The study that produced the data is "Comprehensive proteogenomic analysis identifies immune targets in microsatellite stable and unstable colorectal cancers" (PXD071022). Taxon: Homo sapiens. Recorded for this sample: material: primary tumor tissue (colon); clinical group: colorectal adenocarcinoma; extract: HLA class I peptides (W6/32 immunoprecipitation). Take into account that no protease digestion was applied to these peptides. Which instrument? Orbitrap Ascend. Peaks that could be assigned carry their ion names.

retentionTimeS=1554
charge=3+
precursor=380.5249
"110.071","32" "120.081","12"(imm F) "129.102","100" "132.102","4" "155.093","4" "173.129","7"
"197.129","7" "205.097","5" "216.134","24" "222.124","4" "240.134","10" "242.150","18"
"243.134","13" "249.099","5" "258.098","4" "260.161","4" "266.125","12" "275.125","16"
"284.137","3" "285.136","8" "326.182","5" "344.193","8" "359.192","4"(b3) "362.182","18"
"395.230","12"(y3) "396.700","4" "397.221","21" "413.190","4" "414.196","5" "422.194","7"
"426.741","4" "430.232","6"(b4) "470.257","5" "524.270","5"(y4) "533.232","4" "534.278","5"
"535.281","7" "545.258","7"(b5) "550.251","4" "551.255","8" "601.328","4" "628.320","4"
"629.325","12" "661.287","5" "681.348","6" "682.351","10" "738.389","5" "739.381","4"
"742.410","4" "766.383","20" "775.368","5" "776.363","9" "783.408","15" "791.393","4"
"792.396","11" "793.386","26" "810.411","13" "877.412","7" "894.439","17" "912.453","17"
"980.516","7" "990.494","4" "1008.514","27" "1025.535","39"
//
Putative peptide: KTEADAEKTF
Certainty: 90%
Next best: none in contention
Modified residues: none
Error: +2.0 ppm
Explained intensity: 7%
Bonds covered: 5 of 9
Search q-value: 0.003
Protein match: Nucleolin (NCL, P19338)
Residues: 437-446
Taxon: Homo sapiens